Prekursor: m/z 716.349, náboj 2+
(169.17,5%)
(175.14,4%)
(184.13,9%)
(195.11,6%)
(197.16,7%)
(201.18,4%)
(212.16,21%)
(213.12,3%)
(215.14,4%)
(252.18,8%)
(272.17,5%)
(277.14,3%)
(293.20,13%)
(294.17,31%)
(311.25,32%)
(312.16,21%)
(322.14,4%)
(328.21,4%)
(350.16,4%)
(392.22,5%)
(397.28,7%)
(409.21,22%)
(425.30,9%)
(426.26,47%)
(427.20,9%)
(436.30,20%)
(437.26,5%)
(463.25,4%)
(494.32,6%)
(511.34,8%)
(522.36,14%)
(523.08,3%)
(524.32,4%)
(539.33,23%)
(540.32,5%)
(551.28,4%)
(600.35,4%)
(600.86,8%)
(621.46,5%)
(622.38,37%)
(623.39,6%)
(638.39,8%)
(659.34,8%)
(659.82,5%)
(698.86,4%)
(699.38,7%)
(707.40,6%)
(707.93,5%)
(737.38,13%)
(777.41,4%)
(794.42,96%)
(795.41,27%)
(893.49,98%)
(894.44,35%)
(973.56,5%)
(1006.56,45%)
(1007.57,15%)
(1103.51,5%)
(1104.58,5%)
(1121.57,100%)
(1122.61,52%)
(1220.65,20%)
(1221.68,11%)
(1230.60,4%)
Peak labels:
175.14,y1
184.13,a2
195.11,b2-NH3
212.16,b2
272.17,y2-NH3
293.20,b3-H2O
294.17,b3-NH3
311.25,b3
409.21,b4-NH3
426.26,b4
427.20,b4 iso1
436.30,y3
437.26,y3 iso1
511.34,a5
522.36,b5-NH3
539.33,b5
540.32,b5 iso1
551.28,y4
621.46,b6-NH3
622.38,y5
623.39,y5 iso1
638.39,b6
659.34,y12 2+
707.40,precursor-H2O 2+
737.38,y6
777.41,y7-NH3
794.42,y7
795.41,y7 iso1
893.49,y8
894.44,y8 iso1
1006.56,y9
1007.57,y9 iso1
1103.51,y10-H2O
1121.57,y10
1122.61,y10 iso1
1220.65,y11
1221.68,y11 iso1
Interpretation: NPVDIVGDADFNR
Estimated confidence: high
Calculated monoisotopic mass: 1430.6790 Da
Source protein: 4-hydroxybutyrate--CoA ligase [ADP-forming] (Nmar_0206, A9A1Y1)
Measured neutral mass: 1430.683 Da
Residues the ladder does not order: F11-N12

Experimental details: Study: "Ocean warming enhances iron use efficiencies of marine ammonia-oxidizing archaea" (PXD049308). The biological source of the sample is Nitrosopumilus maritimus SCM1. Conditions of this sample: strain: SCM1; material: whole cells; medium: trace metal clean medium with 1 mM ammonia. Protein cleavage by trypsin. The peptides were measured on Orbitrap Fusion. Fragment masses are of low resolution, good to about 0.5 m/z.